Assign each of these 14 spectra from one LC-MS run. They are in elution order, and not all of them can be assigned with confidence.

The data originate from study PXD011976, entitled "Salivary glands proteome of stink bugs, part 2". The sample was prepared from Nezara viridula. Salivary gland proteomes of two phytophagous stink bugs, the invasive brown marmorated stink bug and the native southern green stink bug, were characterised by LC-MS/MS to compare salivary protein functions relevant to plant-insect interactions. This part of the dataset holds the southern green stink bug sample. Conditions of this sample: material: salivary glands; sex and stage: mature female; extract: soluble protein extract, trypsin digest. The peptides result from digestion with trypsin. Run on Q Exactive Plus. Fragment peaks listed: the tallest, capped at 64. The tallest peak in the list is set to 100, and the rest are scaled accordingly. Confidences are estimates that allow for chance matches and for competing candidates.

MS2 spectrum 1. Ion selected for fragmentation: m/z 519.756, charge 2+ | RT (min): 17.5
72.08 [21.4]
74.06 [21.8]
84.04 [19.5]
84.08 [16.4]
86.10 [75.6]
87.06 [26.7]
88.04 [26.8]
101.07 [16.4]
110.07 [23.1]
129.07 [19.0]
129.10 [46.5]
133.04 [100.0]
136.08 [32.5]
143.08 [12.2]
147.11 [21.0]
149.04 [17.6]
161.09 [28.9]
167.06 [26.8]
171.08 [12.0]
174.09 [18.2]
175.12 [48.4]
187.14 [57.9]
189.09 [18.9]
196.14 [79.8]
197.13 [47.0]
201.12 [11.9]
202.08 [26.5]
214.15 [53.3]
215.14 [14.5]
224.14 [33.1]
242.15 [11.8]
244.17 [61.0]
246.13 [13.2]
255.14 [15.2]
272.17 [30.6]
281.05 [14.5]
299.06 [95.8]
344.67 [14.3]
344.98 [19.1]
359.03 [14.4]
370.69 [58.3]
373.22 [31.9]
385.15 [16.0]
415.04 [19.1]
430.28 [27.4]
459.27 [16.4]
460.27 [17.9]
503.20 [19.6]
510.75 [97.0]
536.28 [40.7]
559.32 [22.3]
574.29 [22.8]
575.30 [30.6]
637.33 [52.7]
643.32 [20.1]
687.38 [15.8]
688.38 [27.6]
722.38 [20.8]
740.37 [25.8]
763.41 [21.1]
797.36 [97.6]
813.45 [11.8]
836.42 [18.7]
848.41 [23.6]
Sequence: NSNYEAAIR via the M+1 peak
Certainty: 0.85
Other contenders: another sequence or form, 0.15
Elemental formula: C43H68N14O16; Bond coverage: 5 of 8; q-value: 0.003; Protein match: Peptidase M20 dimerisation domain-containing protein (NEZAVI_LOCUS1891, A0A9P0E5X9); Location: 397-405; Organism: Nezara viridula
Peak labels: 84.04 -> imm(E-H2O) | 86.10 -> imm(L/I) | 87.06 -> a1 | 136.08 -> imm(Y) | 174.09 -> a2 | 175.12 -> y1 | 202.08 -> b2 | 430.28 -> y4 | 559.32 -> y5 | 722.38 -> y6 | 836.42 -> y7

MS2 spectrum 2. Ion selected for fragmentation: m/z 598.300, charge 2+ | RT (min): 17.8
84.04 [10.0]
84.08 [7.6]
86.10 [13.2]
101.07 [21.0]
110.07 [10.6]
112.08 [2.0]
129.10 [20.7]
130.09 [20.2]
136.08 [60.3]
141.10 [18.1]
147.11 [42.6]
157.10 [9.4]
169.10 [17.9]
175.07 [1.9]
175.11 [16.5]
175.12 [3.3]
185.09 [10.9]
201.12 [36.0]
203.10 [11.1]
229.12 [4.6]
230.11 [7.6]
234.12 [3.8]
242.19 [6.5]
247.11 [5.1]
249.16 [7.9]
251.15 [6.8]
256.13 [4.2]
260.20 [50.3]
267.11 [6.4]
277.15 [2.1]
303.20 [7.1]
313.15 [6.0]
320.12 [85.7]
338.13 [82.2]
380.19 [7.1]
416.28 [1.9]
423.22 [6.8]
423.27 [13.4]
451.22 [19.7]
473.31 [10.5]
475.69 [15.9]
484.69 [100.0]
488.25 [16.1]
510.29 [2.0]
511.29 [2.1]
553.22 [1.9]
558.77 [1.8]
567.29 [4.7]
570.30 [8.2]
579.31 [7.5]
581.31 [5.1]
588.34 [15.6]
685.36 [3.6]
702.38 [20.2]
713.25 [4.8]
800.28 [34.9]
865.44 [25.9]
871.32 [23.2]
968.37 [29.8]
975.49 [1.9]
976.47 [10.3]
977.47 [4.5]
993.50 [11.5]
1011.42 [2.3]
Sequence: TTQYNN(deam)GIGVK
Certainty: 0.99
Elemental formula: C51H82N14O19; Bond coverage: 8 of 10; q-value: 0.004; Protein match: Uncharacterized protein (NEZAVI_LOCUS7982, A0A9P0MPU9); Location: 94-104; Organism: Nezara viridula
Peak labels: 84.04 -> imm(Q-NH3) | 84.08 -> imm(K-NH3) | 86.10 -> imm(L/I) | 101.07 -> imm(Q) | 129.10 -> y1-H2O | 130.09 -> y1-NH3 | 136.08 -> imm(Y) | 147.11 -> y1 | 175.11 -> a2 | 185.09 -> b2-H2O | 203.10 -> b2 | 303.20 -> y3 | 313.15 -> b3-H2O | 416.28 -> y4 | 473.31 -> y5 | 588.34 -> y6 | 685.36 -> y7-NH3 | 702.38 -> y7 | 865.44 -> y8 | 976.47 -> y9-NH3 | 993.50 -> y9

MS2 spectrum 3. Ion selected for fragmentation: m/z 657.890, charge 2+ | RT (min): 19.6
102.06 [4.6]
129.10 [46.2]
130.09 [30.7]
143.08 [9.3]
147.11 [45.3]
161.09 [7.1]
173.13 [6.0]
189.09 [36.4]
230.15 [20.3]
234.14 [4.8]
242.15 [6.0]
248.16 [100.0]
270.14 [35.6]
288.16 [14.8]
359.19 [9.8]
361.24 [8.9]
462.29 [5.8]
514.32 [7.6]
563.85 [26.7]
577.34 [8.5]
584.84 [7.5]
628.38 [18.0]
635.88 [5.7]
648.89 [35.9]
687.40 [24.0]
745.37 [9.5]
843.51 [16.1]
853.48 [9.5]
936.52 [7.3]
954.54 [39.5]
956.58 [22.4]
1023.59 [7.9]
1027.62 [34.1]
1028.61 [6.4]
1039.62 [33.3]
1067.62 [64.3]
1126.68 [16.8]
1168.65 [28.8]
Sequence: STVALRPQTITK
Certainty: 0.99
Elemental formula: C57H103N17O18; Bond coverage: 9 of 11; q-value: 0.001; Protein match: Farnesyl pyrophosphate synthase (FPPS, A0A386JVA3); Location: 56-67; Organism: Nezara viridula
Peak labels: 129.10 -> y1-H2O | 130.09 -> y1-NH3 | 147.11 -> y1 | 161.09 -> a2 | 189.09 -> b2 | 230.15 -> y2-H2O | 248.16 -> y2 | 270.14 -> b3-H2O | 288.16 -> b3 | 359.19 -> b4 | 361.24 -> y3 | 462.29 -> y4 | 514.32 -> y9(2+) | 563.85 -> y10(2+) | 584.84 -> b11(2+) | 628.38 -> b6 | 648.89 -> precursor-H2O(2+) | 687.40 -> y6 | 843.51 -> y7 | 853.48 -> b8 | 936.52 -> b9-H2O | 954.54 -> b9 | 956.58 -> y8 | 1027.62 -> y9 | 1039.62 -> a10 | 1067.62 -> b10 | 1126.68 -> y10 | 1168.65 -> b11

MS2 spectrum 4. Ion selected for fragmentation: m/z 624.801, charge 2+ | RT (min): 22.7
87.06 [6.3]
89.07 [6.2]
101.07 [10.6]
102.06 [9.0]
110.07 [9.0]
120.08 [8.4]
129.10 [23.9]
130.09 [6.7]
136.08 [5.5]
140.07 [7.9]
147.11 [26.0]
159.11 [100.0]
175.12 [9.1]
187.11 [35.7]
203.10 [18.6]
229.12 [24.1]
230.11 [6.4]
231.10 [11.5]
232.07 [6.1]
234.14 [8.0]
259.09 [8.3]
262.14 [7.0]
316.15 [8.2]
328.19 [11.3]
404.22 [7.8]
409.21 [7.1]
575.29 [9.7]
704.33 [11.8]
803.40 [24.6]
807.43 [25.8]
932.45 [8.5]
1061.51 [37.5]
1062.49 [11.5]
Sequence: SVEEVENWQK via the M+1 peak
Certainty: 0.99
Elemental formula: C54H82N14O20; Bond coverage: 6 of 9; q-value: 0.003; Protein match: 2-oxoisovalerate dehydrogenase subunit alpha (NEZAVI_LOCUS10217, A0A9P0HG31); Location: 326-335; Organism: Nezara viridula
Peak labels: 87.06 -> imm(N) | 101.07 -> imm(Q) | 102.06 -> imm(E) | 129.10 -> y1-H2O | 130.09 -> y1-NH3 | 147.11 -> y1 | 159.11 -> a2 | 187.11 -> b2 | 229.12 -> internal VE | 231.10 -> internal EE-CO | 259.09 -> internal EE | 316.15 -> b3 | 575.29 -> y4 | 704.33 -> y5 | 803.40 -> y6 | 932.45 -> y7 | 1061.51 -> y8

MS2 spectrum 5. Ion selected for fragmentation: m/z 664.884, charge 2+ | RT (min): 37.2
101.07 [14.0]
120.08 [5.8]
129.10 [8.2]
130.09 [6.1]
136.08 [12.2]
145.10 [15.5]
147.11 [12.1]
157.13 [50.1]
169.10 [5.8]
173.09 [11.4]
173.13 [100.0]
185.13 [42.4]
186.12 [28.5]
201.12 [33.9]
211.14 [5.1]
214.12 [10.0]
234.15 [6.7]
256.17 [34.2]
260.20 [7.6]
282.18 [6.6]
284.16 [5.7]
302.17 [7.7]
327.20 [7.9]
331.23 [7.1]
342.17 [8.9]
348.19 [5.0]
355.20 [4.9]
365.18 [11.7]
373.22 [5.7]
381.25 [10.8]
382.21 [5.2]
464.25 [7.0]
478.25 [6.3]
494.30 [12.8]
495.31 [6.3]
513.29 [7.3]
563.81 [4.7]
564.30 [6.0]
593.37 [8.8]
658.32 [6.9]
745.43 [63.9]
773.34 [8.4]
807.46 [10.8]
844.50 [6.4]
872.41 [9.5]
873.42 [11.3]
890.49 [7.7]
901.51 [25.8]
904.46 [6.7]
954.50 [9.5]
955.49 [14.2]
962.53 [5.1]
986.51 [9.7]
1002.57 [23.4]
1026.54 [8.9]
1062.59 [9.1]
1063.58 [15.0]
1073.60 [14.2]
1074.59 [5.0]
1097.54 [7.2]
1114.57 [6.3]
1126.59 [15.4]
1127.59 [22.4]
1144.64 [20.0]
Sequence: AIAATGVPALVMSK
Certainty: 0.99
Elemental formula: C59H105N15O17S; Bond coverage: 10 of 13; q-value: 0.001; Protein match: Large ribosomal subunit protein uL4 C-terminal domain-containing protein (NEZAVI_LOCUS934, A0A9P0E3P1); Location: 129-142; Organism: Nezara viridula
Peak labels: 129.10 -> y1-H2O | 130.09 -> y1-NH3 | 147.11 -> y1 | 157.13 -> a2 | 185.13 -> b2 | 234.15 -> y2 | 256.17 -> b3 | 282.18 -> internal PAL | 327.20 -> b4 | 355.20 -> internal TGVP | 365.18 -> y3 | 373.22 -> y7(2+) | 381.25 -> internal VPAL | 464.25 -> y4 | 745.43 -> y7 | 844.50 -> y8 | 901.51 -> y9 | 1002.57 -> y10 | 1073.60 -> y11 | 1144.64 -> y12

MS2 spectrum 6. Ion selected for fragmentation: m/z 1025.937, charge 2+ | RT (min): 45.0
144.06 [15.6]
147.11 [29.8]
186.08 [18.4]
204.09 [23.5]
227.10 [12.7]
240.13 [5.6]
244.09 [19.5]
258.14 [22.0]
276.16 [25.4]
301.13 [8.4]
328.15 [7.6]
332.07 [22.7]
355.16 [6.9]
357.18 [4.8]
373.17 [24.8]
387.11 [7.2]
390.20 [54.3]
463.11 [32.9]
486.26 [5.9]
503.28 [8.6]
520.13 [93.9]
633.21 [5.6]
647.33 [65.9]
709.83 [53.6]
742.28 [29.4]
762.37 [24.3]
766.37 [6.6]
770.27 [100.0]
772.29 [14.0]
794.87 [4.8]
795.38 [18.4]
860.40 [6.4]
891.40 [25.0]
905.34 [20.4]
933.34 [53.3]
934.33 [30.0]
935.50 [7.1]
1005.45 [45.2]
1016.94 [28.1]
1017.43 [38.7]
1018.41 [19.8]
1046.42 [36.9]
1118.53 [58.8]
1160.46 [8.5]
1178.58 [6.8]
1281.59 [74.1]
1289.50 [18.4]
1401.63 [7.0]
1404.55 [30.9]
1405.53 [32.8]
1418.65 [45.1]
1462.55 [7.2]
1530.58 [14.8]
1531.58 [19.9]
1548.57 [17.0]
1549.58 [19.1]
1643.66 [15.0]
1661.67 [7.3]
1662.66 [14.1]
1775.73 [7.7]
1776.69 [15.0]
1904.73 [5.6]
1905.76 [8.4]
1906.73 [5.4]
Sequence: C(pyrocam)GMMGLHYLNEDGSLNEK
Certainty: 0.70
Other contenders: another sequence or form, 0.30
Peak labels: 147.11 -> y1 | 244.09 -> internal NE | 258.14 -> y2-H2O | 276.16 -> y2 | 301.13 -> internal HY | 332.07 -> b3 | 357.18 -> internal LNE | 373.17 -> y3-NH3 | 390.20 -> y3 | 463.11 -> b4 | 486.26 -> y4-NH3 | 503.28 -> y4 | 520.13 -> b5 | 633.21 -> b6 | 647.33 -> y6 | 709.83 -> y12(2+) | 742.28 -> a7 | 762.37 -> y7 | 766.37 -> y13(2+) | 770.27 -> b7 | 794.87 -> y14(2+) | 860.40 -> y15(2+) | 891.40 -> y8 | 905.34 -> a8 | 933.34 -> b8 | 1005.45 -> y9 | 1016.94 -> precursor-H2O(2+) | 1017.43 -> precursor-NH3(2+) | 1046.42 -> b9 | 1118.53 -> y10 | 1160.46 -> b10 | 1281.59 -> y11 | 1289.50 -> b11 | 1401.63 -> y12-NH3 | 1404.55 -> b12 | 1418.65 -> y12 | 1530.58 -> b14-H2O | 1531.58 -> b14-NH3 | 1548.57 -> b14 | 1549.58 -> b14 iso1 | 1643.66 -> b15-H2O | 1661.67 -> b15 | 1775.73 -> b16 | 1904.73 -> b17

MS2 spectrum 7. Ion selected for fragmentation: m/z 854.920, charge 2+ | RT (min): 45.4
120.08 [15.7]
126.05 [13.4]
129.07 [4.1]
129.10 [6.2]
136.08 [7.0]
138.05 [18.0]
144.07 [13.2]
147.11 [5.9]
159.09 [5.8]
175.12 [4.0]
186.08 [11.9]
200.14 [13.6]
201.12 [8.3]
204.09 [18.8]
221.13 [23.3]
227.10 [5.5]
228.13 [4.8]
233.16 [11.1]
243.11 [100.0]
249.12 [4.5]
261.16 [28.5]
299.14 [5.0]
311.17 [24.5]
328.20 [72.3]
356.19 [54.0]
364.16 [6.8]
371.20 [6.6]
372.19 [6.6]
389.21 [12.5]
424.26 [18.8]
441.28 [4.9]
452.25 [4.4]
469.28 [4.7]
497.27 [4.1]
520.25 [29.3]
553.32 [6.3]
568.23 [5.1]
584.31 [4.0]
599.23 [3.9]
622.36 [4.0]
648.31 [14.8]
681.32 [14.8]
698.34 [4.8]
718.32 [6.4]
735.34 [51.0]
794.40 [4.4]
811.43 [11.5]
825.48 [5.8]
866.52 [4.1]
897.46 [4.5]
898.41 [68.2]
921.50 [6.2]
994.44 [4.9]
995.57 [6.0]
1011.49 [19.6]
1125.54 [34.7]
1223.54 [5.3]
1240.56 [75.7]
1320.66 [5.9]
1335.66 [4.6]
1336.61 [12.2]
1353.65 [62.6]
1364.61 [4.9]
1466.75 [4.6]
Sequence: AGNIIN(deam)NLYSQMQNK
Certainty: 0.99
Elemental formula: C72H117N21O25S; Bond coverage: 13 of 14; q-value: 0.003; Protein match: transketolase (NEZAVI_LOCUS4462, A0A9P0EC84); Location: 265-279; Organism: Nezara viridula
Peak labels: 129.07 -> b2 | 129.10 -> y1-H2O | 136.08 -> imm(Y) | 147.11 -> y1 | 200.14 -> internal NI-CO | 228.13 -> internal NI | 243.11 -> b3 | 261.16 -> y2 | 328.20 -> a4 | 356.19 -> b4 | 371.20 -> y3-H2O | 372.19 -> y3-NH3 | 389.21 -> y3 | 441.28 -> a5 | 452.25 -> b5-NH3 | 469.28 -> b5 | 520.25 -> y4 | 584.31 -> b6 | 648.31 -> y5 | 681.32 -> b7-NH3 | 698.34 -> b7 | 718.32 -> y6-NH3 | 735.34 -> y6 | 794.40 -> b8-NH3 | 811.43 -> b8 | 898.41 -> y7 | 1011.49 -> y8 | 1125.54 -> y9 | 1223.54 -> y10-NH3 | 1240.56 -> y10 | 1336.61 -> y11-NH3 | 1353.65 -> y11

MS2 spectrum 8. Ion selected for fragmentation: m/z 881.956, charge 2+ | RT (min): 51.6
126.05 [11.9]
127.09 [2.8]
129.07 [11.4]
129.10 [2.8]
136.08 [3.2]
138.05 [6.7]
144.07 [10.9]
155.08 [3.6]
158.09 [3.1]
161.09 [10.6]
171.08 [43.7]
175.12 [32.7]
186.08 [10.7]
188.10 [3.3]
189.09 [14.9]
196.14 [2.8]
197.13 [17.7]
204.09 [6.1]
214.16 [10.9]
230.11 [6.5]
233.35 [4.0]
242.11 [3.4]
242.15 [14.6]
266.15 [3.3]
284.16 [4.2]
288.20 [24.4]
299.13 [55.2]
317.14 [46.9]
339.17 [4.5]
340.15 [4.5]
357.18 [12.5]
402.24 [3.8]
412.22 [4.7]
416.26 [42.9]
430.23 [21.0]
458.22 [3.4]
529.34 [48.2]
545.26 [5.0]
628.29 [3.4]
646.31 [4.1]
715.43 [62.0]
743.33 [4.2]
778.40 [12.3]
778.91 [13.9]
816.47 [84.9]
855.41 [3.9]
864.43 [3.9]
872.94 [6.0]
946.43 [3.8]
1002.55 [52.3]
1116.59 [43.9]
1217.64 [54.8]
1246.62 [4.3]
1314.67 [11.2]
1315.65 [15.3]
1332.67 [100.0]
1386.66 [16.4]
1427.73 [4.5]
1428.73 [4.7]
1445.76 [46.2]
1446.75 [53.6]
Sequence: STQLDTNWTWLQIR via the M+1 peak
Certainty: 0.90
Elemental formula: C79H120N22O24; Bond coverage: 12 of 13; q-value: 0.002; Protein match: Arf-GAP domain-containing protein (NEZAVI_LOCUS3678, A0A9P0H2N0); Location: 66-79; Organism: Nezara viridula
Peak labels: 158.09 -> y1-NH3 | 161.09 -> a2 | 171.08 -> b2-H2O | 175.12 -> y1 | 189.09 -> b2 | 214.16 -> internal QL-CO | 230.11 -> internal TQ | 242.15 -> internal QL | 288.20 -> y2 | 299.13 -> b3-H2O | 317.14 -> b3 | 357.18 -> internal QLD | 402.24 -> a4 | 412.22 -> b4-H2O | 416.26 -> y3 | 430.23 -> b4 | 458.22 -> internal TQLD | 529.34 -> y4 | 545.26 -> b5 | 628.29 -> b6-H2O | 646.31 -> b6 | 715.43 -> y5 | 778.40 -> y12-H2O(2+) | 778.91 -> y12-H2O(2+) iso1 | 816.47 -> y6 | 872.94 -> precursor-NH3(2+) | 946.43 -> b8 | 1002.55 -> y7 | 1116.59 -> y8 | 1217.64 -> y9 | 1314.67 -> y10-H2O | 1315.65 -> y10-NH3 | 1332.67 -> y10 | 1428.73 -> y11-NH3 | 1445.76 -> y11

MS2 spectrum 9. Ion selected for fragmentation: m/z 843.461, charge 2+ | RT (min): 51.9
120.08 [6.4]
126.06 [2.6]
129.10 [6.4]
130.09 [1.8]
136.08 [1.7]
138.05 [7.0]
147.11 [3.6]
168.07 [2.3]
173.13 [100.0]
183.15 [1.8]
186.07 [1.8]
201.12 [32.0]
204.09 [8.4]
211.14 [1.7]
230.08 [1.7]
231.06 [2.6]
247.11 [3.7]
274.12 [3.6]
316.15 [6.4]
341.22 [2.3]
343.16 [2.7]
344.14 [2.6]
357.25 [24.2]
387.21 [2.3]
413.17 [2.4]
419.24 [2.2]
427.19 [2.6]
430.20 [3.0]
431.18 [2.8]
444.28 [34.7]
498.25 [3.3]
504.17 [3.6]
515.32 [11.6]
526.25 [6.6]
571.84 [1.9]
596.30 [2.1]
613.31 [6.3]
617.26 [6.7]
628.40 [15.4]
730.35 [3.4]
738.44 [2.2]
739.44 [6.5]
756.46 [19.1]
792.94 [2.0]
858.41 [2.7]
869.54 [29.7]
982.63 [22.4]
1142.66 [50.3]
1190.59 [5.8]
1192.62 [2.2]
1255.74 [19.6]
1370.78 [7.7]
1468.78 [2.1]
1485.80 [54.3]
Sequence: TVN(deam)DIC(cam)LLQLASPLK
Certainty: 0.99
Elemental formula: C74H128N18O24S; Bond coverage: 13 of 14; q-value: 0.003; Protein match: Peptidase S1 domain-containing protein (NEZAVI_LOCUS11550, A0A9P0HJT6); Location: 138-152; Organism: Nezara viridula
Peak labels: 129.10 -> y1-H2O | 130.09 -> y1-NH3 | 147.11 -> y1 | 173.13 -> a2 | 183.15 -> internal PL-CO | 201.12 -> b2 | 211.14 -> internal PL | 231.06 -> internal N(deam)D | 274.12 -> internal IC(cam) | 316.15 -> b3 | 344.14 -> internal N(deam)DI | 357.25 -> y3 | 387.21 -> internal IC(cam)L | 413.17 -> b4-H2O | 431.18 -> b4 | 444.28 -> y4 | 504.17 -> internal N(deam)DIC(cam) | 515.32 -> y5 | 526.25 -> b5-H2O | 571.84 -> y10(2+) | 628.40 -> y6 | 738.44 -> y7-H2O | 739.44 -> y7-NH3 | 756.46 -> y7 | 792.94 -> y14(2+) | 869.54 -> y8 | 982.63 -> y9 | 1142.66 -> y10 | 1255.74 -> y11 | 1370.78 -> y12 | 1468.78 -> y13-NH3 | 1485.80 -> y13

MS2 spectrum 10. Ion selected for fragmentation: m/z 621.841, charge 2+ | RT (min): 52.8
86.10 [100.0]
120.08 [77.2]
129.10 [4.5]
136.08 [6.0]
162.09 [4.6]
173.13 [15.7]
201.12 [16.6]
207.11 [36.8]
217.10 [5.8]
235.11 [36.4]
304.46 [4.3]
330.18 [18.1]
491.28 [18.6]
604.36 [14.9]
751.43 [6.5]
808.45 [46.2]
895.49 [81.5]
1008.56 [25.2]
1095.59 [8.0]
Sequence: FSISGFISSVAK
Certainty: 0.99
Elemental formula: C58H91N13O17; Bond coverage: 7 of 11; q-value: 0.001
Peak labels: 86.10 -> imm(L/I) | 120.08 -> imm(F) | 129.10 -> y1-H2O | 201.12 -> y2-NH3 | 207.11 -> a2 | 217.10 -> b2-H2O | 235.11 -> b2 | 330.18 -> b3-H2O | 491.28 -> y5 | 604.36 -> y6 | 751.43 -> y7 | 808.45 -> y8 | 895.49 -> y9 | 1008.56 -> y10 | 1095.59 -> y11

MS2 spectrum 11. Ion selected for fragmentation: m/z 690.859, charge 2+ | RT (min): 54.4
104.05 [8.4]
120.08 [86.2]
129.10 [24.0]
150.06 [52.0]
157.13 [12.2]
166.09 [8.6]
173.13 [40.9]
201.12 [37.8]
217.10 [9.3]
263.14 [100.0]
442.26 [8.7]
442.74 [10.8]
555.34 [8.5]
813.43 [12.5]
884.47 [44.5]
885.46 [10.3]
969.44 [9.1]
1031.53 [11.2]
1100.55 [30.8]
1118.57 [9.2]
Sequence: ALKEIEEAFSLM
Certainty: 0.99
Elemental formula: C62H101N13O20S; Bond coverage: 7 of 11; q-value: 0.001; Protein match: Neuropeptide (NEZAVI_LOCUS15863, A0A9P0HVU8); Location: 104-115; Organism: Nezara viridula
Peak labels: 104.05 -> imm(M) | 120.08 -> imm(F) | 150.06 -> y1 | 157.13 -> a2 | 173.13 -> internal SL-CO | 201.12 -> internal SL | 263.14 -> y2 | 442.26 -> b4 | 442.74 -> b8(2+) | 555.34 -> b5 | 813.43 -> b7 | 884.47 -> b8 | 1031.53 -> b9 | 1100.55 -> b10-H2O | 1118.57 -> b10

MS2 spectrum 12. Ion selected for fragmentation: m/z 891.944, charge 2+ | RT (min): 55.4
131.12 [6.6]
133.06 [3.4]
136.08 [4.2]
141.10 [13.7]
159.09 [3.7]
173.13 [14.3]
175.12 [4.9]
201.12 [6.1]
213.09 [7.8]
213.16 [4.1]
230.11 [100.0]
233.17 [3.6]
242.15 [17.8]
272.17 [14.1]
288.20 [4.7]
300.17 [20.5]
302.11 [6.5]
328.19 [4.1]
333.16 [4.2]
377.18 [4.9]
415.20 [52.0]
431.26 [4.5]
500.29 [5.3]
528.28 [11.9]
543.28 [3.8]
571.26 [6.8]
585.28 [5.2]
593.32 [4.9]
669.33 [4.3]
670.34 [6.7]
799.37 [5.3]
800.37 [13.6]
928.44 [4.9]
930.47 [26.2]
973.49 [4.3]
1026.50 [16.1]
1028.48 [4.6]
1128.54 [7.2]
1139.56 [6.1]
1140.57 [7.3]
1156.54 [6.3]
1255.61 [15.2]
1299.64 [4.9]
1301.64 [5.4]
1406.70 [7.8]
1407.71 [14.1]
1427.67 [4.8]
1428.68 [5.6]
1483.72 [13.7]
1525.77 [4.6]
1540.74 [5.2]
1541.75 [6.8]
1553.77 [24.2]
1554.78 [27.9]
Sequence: LWDIVQEVSQHAFPN
Certainty: 0.99
Elemental formula: C82H119N21O24; Bond coverage: 10 of 14; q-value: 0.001; Protein match: Phosphatidylinositol diacylglycerol-lyase (NEZAVI_LOCUS3203, A0A9P0E645); Location: 297-311; Organism: Nezara viridula
Peak labels: 133.06 -> y1 | 159.09 -> imm(W) | 213.09 -> y2-NH3 | 213.16 -> internal IV | 230.11 -> y2 | 272.17 -> a2 | 300.17 -> b2 | 302.11 -> internal WD | 328.19 -> internal DIV | 377.18 -> y3 | 415.20 -> b3 | 500.29 -> a4 | 528.28 -> b4 | 585.28 -> y5 | 800.37 -> y7 | 1028.48 -> y9 | 1156.54 -> y10 | 1255.61 -> y11 | 1406.70 -> b12 | 1483.72 -> y13 | 1525.77 -> a13 | 1553.77 -> b13 | 1554.78 -> b13 iso1

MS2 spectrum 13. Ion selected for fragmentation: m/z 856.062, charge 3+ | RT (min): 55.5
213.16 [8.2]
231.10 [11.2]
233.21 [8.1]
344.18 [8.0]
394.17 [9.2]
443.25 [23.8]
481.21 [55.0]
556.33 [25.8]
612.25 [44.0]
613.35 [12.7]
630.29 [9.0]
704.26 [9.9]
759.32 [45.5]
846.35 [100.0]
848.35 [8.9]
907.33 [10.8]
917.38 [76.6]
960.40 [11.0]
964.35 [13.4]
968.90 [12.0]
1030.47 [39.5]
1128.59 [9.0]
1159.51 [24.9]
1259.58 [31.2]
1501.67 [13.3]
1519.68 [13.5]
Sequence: VLTELGPPYC(cam)EM(ox)ELASFMSC(cam)SK via the M+1 peak
Certainty: 0.90
Elemental formula: C110H173N25O37S4; Bond coverage: 13 of 21; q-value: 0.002; Protein match: alanine transaminase (NEZAVI_LOCUS8323, A0A9P0HAM7); Location: 208-229; Organism: Nezara viridula
Peak labels: 213.16 -> b2 | 231.10 -> internal TE | 344.18 -> internal LTE | 394.17 -> y3 | 443.25 -> b4 | 481.21 -> y4 | 556.33 -> b5 | 612.25 -> y5 | 613.35 -> b6 | 759.32 -> y6 | 846.35 -> y7 | 917.38 -> y8 | 1030.47 -> y9 | 1159.51 -> y10 | 1259.58 -> b11

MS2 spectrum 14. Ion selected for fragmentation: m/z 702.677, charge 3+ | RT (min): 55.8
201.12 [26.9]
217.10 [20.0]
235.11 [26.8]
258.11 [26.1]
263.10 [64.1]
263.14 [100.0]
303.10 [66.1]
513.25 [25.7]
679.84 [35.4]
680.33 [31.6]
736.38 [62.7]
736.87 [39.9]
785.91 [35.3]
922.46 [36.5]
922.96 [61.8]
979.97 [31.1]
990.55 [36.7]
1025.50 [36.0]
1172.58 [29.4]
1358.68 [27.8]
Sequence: FDGSEVLSVFHEDLN(deam)QLR
Certainty: 0.80
Other contenders: another sequence or form, 0.20
Peak labels: 201.12 -> internal LS | 235.11 -> a2 | 263.10 -> b2 | 513.25 -> y8(2+) | 679.84 -> y11(2+) | 736.38 -> y12(2+) | 785.91 -> y13(2+) | 922.46 -> y16(2+) | 922.96 -> y16(2+) iso1 | 979.97 -> y17(2+) | 1025.50 -> y8 | 1172.58 -> y9 | 1358.68 -> y11